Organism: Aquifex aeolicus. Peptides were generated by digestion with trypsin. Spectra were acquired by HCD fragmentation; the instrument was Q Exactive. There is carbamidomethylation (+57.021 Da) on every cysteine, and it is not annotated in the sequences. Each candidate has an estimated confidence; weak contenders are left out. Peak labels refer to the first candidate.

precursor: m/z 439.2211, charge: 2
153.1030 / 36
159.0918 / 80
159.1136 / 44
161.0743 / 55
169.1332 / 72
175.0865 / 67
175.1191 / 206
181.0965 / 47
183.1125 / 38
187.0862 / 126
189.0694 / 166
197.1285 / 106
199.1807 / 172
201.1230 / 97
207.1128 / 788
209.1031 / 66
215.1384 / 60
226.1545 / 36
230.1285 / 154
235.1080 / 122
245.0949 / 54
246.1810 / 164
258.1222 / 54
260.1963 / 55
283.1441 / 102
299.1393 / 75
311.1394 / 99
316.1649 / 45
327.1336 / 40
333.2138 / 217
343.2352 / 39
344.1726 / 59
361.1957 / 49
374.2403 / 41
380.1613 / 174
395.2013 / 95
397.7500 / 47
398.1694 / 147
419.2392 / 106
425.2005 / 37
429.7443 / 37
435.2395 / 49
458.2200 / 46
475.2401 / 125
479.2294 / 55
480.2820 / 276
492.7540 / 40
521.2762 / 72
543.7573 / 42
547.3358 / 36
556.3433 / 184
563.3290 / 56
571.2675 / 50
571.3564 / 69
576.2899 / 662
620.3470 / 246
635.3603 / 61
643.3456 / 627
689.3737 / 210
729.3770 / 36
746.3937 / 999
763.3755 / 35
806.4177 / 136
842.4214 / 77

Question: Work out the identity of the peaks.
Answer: y6 (746.39); y4 (576.29); y5 (689.37); y1 (175.12); b2 (189.07); y3 (475.24); imm W (159.09); y2-NH3 (344.17); a2 (161.07); y2 (361.20); y3-NH3 (458.22)

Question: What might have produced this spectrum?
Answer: MGITNWR [very strong]

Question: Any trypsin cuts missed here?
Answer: Zero missed sites.

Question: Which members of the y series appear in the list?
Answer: y1, y2, y3, y4, y5 and y6.